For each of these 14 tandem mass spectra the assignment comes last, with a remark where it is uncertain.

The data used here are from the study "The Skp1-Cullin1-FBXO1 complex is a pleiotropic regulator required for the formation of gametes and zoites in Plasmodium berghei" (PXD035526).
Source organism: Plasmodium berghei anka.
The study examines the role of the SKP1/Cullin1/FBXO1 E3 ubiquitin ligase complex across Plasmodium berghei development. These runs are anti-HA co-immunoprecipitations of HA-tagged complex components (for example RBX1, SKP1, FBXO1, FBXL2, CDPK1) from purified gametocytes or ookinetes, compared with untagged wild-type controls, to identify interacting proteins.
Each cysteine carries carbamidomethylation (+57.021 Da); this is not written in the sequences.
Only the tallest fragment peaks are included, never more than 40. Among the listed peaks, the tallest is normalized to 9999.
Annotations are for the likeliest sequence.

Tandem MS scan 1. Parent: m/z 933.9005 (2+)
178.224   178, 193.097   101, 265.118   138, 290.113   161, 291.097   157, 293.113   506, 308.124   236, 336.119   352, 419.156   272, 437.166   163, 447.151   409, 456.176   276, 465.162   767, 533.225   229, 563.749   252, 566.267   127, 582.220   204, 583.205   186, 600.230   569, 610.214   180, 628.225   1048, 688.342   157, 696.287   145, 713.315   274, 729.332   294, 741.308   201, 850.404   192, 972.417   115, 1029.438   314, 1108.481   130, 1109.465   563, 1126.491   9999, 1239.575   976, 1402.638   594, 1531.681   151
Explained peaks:
265.118 YE-CO internal
293.113 YE internal
308.124 a3
336.119 b3
437.166 a4
447.151 b4-H2O
456.176 YEY internal
465.162 b4
563.749 y9++
566.267 y4
600.230 a5
610.214 b5-H2O
628.225 b5
713.315 a6
729.332 y5
741.308 b6
972.417 y7
1029.438 y8
1108.481 y9-H2O
1109.465 y9-NH3
1126.491 y9
1239.575 y10
1402.638 y11
1531.681 y12
Interpretation: N(+0.98)GYEYIPGNEYNYNR - high, 99%
Molecular formula: C83H111N21O29; Calculated monoisotopic mass: 1865.7857 Da; Intensity explained: 90%

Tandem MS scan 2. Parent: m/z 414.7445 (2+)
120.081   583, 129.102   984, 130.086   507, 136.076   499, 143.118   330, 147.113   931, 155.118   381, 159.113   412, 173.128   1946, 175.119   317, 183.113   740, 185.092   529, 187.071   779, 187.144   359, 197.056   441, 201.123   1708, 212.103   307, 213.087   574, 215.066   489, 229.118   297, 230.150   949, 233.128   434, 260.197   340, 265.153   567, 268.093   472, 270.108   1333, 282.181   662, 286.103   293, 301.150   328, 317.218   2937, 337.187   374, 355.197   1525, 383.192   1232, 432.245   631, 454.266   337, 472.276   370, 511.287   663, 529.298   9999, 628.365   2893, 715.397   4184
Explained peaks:
129.102 y1-H2O
130.086 y1-NH3
147.113 y1
173.128 a2
183.113 b2-H2O
185.092 PN(+0.98)-CO internal
201.123 b2
213.087 PN(+0.98) internal
229.118 N(+0.98)I internal
265.153 y5++
282.181 b3-H2O
317.218 y3
383.192 PN(+0.98)IG internal
432.245 y4
529.298 y5
628.365 y6
715.397 y7
Interpretation: LSVPN(+0.98)IGK - medium, 65%; alternatively LVSPN(+0.98)IGK - very low, 10%

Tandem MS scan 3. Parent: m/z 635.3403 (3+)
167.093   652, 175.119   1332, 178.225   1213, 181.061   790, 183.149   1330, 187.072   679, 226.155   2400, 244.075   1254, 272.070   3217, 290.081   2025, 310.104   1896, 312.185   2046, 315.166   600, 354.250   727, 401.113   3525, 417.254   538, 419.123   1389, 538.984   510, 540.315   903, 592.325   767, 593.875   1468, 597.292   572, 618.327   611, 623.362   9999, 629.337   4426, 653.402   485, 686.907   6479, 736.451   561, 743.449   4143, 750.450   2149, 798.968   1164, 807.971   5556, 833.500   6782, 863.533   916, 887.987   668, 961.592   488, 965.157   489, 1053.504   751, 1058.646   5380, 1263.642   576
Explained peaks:
175.119 y1
187.072 GE internal
226.155 KP internal
272.070 b2-H2O
290.081 b2
312.185 y5++
315.166 GEK internal
354.250 KPK internal
401.113 b3-H2O
417.254 y7++
419.123 b3
538.984 y14+++
592.325 y15+++
593.875 y10++
623.362 y5
629.337 prec-H2O+++
686.907 y12++
736.451 y6
743.449 y13++
798.968 y14-H2O++
807.971 y14++
833.500 y7
887.987 y15++
961.592 y8
1053.504 b9-H2O
1058.646 y9
1263.642 b11-H2O
Interpretation: ECEIGEKPKPIPTHLR - high, 99%
Molecular formula: C83H138N24O25S; Calculated monoisotopic mass: 1902.9986 Da; Intensity explained: 84%

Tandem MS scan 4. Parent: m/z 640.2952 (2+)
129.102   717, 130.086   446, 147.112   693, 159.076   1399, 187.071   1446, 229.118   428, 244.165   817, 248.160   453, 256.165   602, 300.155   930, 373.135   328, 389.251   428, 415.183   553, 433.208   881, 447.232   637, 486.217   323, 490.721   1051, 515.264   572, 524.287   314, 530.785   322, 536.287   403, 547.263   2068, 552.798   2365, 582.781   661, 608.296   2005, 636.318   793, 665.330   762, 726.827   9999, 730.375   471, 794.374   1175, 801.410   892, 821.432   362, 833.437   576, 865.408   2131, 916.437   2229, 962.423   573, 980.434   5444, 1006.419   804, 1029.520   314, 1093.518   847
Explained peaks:
129.102 y1-H2O
130.086 y1-NH3
147.112 y1
159.076 a2
187.071 b2
229.118 ID internal
300.155 b3
389.251 y3
415.183 b4
433.208 y7++
486.217 b5
490.721 y8++
515.264 y9-CH4SO++
536.287 y4
547.263 y9++
582.781 y10++
608.296 prec-CH4SO++
665.330 y5
730.375 y6-CH4SO
794.374 y6
801.410 y7-CH4SO
865.408 y7
916.437 y8-CH4SO
962.423 y8-H2O
980.434 y8
1029.520 y9-CH4SO
1093.518 y9
Interpretation: DAIDAEEM(+15.99)NKK - high, 99%
Molecular formula: C51H86N14O22S; Calculated monoisotopic mass: 1278.5762 Da; Intensity explained: 62%

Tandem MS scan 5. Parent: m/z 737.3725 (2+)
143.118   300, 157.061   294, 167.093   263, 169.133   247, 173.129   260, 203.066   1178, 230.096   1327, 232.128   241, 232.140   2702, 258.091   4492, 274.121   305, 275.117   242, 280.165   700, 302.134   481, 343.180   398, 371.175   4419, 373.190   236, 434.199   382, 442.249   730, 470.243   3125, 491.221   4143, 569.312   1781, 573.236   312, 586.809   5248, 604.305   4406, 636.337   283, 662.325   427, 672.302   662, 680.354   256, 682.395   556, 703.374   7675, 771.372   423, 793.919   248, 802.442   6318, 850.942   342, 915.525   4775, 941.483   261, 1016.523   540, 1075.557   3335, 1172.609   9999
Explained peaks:
203.066 b2
230.096 PC-CO internal
232.140 y2
258.091 PC internal
274.121 CL internal
302.134 b3
371.175 PCL internal
373.190 CLV internal
434.199 y4
470.243 VPCL internal
491.221 y5
569.312 PCLVV internal
586.809 y11++
604.305 y6
636.337 y12++
672.302 b6
682.395 PCLVVI internal
703.374 y7
771.372 b7
802.442 y8
915.525 y9
1075.557 y10
1172.609 y11
Interpretation: SDVPCLVVIGSDGR - high, 99%
Molecular formula: C61H104N18O22S; Calculated monoisotopic mass: 1472.7293 Da; Intensity explained: 92%

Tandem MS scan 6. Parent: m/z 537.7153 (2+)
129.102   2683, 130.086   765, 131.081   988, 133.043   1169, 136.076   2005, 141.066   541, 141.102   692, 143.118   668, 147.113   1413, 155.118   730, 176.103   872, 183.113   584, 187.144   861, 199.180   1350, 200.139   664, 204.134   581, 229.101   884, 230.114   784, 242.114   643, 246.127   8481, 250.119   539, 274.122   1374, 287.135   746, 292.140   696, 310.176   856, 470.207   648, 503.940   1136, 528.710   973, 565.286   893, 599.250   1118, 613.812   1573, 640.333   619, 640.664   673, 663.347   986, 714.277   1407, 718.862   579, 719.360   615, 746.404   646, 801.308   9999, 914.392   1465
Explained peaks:
129.102 y1-H2O
130.086 y1-NH3
133.043 a1
136.076 Y immonium
147.113 y1
246.127 a2
274.122 b2
310.176 y2
470.207 y3
528.710 prec-H2O++
599.250 y4
714.277 y5
801.308 y6
914.392 y7
Interpretation: CLSDECYK - high, 99%
Molecular formula: C43H67N11O17S2; Calculated monoisotopic mass: 1073.4158 Da; Intensity explained: 63%

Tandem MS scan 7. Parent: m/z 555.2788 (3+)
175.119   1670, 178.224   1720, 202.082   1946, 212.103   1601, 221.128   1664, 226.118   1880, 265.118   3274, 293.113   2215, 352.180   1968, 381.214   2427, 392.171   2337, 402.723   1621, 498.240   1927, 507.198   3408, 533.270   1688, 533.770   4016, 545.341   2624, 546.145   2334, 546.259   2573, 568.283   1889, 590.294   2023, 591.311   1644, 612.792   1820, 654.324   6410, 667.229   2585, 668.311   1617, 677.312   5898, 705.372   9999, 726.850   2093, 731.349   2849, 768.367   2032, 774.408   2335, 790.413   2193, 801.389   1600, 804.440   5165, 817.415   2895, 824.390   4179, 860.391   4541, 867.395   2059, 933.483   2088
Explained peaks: nothing assigned
Interpretation: not identified

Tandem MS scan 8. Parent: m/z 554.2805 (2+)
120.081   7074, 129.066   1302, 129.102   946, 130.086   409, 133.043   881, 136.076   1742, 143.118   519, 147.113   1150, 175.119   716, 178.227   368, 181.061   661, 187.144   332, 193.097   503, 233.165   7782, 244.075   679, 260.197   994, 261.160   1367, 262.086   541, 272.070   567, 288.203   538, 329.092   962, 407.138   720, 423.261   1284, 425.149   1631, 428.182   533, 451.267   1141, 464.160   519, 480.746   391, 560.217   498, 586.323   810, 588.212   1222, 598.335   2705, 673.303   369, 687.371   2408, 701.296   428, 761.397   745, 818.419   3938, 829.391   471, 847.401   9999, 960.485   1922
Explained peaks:
120.081 F immonium
129.102 y1-H2O
130.086 y1-NH3
133.043 C(cam) immonium
136.076 Y immonium
147.113 y1
233.165 a2
244.075 CT-H2O internal
260.197 y2
261.160 b2
262.086 CT internal
407.138 CTY-H2O internal
423.261 y3
425.149 CTY internal
428.182 TYY internal
480.746 y7++
586.323 y4
588.212 CTYY internal
687.371 y5
829.391 y6-H2O
847.401 y6
960.485 y7
Interpretation: FLCTYYIK - high, 99%
Molecular formula: C54H78N10O13S; Calculated monoisotopic mass: 1106.5471 Da; Intensity explained: 73%

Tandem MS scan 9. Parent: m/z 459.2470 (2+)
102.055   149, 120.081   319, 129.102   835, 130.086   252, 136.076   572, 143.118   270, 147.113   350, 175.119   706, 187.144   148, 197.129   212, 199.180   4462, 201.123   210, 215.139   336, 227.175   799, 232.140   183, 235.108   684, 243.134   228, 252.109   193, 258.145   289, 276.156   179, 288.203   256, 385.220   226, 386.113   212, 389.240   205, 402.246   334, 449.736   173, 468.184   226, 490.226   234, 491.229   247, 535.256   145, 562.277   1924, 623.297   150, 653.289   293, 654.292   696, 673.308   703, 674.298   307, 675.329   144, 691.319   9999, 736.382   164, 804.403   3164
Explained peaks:
102.055 E immonium
175.119 y1
199.180 a2
215.139 IE-CO internal
227.175 b2
243.134 IE internal
288.203 y2
385.220 y3-NH3
402.246 y3
562.277 y4
673.308 y5-H2O
674.298 y5-NH3
691.319 y5
804.403 y6
Interpretation: IIECNLR - high, 99%
Molecular formula: C38H68N12O12S; Calculated monoisotopic mass: 916.4800 Da; Intensity explained: 76%

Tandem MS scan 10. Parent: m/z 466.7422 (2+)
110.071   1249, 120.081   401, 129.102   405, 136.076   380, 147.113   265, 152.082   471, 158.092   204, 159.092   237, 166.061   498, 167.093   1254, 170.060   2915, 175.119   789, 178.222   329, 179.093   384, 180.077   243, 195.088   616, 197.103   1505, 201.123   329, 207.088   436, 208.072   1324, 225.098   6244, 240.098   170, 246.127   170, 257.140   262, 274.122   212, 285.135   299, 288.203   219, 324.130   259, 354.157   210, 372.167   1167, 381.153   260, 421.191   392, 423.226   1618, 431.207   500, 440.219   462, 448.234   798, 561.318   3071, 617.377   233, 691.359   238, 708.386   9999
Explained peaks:
110.071 H immonium
120.081 F immonium
158.092 y1-NH3
175.119 y1
197.103 a2
207.088 b2-H2O
225.098 b2
246.127 LC-CO internal
257.140 HF-CO internal
274.122 LC internal
285.135 HF internal
288.203 y2
354.157 b3-H2O
372.167 b3
421.191 FLC internal
423.226 y6++
431.207 y3-NH3
448.234 y3
561.318 y4
691.359 y5-NH3
708.386 y5
Interpretation: SHFLCLR - high, 99%
Molecular formula: C41H65N13O10S; Calculated monoisotopic mass: 931.4698 Da; Intensity explained: 73%

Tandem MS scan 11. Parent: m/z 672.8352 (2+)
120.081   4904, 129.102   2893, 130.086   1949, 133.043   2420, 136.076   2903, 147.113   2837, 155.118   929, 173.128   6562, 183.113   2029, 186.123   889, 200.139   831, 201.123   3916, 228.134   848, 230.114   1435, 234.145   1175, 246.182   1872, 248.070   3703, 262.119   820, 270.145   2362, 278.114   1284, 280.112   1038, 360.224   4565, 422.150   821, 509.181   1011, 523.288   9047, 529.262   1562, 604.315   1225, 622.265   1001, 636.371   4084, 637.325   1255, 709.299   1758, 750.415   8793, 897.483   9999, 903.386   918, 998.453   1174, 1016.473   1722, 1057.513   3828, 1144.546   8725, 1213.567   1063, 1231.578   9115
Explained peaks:
120.081 F immonium
129.102 y1-H2O
130.086 y1-NH3
133.043 C(cam) immonium
136.076 Y immonium
147.113 y1
173.128 a2
183.113 b2-H2O
200.139 NI-CO internal
201.123 b2
228.134 NI internal
246.182 y2
248.070 SC internal
262.119 FN internal
270.145 b3-H2O
278.114 YN internal
360.224 y3
422.150 CFN internal
509.181 SCFN internal
523.288 y4
529.262 y8++
636.371 y5
709.299 b6
750.415 y6
897.483 y7
1057.513 y8
1144.546 y9
1213.567 y10-H2O
1231.578 y10
Interpretation: ISSCFNIYNVK - high, 99%
Molecular formula: C60H93N15O18S; Calculated monoisotopic mass: 1343.6544 Da; Intensity explained: 89%

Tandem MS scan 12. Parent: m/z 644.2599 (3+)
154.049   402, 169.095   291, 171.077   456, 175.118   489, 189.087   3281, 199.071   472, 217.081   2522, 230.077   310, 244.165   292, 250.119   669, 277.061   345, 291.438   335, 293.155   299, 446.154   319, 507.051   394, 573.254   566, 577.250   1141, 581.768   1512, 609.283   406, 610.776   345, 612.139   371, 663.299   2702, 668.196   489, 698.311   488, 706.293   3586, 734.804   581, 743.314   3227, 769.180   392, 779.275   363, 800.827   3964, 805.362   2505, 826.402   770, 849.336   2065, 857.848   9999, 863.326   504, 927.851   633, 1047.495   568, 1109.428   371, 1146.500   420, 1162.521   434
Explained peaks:
175.118 y1
189.087 a2
199.071 b2-H2O
217.081 b2
230.077 ND internal
446.154 b4
573.254 y9-NH3++
577.250 y4
581.768 y9++
663.299 y10++
706.293 y5
743.314 y11++
800.827 y12++
805.362 y6
849.336 y13-NH3++
857.848 y13++
1047.495 y8
1162.521 y9
Interpretation: SENDCYDNKVENCQR - high, 99%
Molecular formula: C74H115N25O32S2; Calculated monoisotopic mass: 1929.7581 Da; Intensity explained: 80%

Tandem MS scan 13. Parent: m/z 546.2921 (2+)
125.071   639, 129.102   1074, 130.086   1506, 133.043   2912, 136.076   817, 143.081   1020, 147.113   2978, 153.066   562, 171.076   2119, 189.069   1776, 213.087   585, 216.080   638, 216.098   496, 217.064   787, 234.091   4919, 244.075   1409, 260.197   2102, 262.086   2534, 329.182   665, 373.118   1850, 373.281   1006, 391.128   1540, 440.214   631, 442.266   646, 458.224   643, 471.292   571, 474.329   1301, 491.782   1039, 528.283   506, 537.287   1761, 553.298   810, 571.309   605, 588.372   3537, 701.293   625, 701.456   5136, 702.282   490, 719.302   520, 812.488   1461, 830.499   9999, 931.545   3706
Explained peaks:
129.102 y1-H2O
130.086 y1-NH3
133.043 a1
147.113 y1
216.098 NT internal
234.091 a2
244.075 b2-H2O
260.197 y2
262.086 b2
329.182 LNT internal
373.118 b3-H2O
373.281 y3
391.128 b3
442.266 LNTL internal
458.224 TELN internal
474.329 y4
537.287 prec-H2O++
588.372 y5
701.293 b6-H2O
701.456 y6
702.282 b6-NH3
719.302 b6
812.488 y7-H2O
830.499 y7
931.545 y8
Interpretation: CTELNTLIK - high, 99%
Molecular formula: C46H82N12O16S; Calculated monoisotopic mass: 1090.5692 Da; Intensity explained: 81%

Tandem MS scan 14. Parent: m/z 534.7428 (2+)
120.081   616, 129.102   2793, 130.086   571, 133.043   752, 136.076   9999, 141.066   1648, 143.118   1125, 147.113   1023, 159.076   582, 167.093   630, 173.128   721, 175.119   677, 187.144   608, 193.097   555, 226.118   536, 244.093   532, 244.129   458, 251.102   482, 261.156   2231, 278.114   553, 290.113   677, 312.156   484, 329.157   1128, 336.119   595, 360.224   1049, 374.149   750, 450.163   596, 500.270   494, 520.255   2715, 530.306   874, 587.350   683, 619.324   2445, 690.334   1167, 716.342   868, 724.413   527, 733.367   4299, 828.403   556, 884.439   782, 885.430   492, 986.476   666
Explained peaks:
129.102 y1-H2O
130.086 y1-NH3
133.043 C(cam) immonium
136.076 Y immonium
147.113 y1
244.129 y2-NH3
261.156 y2
278.114 YN internal
336.119 b3
360.224 y3
374.149 NVC internal
450.163 b4
520.255 y4
619.324 y5
716.342 y6-NH3
733.367 y6
Interpretation: DGYNVCVNK - high, 99%
Molecular formula: C44H69N13O16S; Calculated monoisotopic mass: 1067.4706 Da; Intensity explained: 65%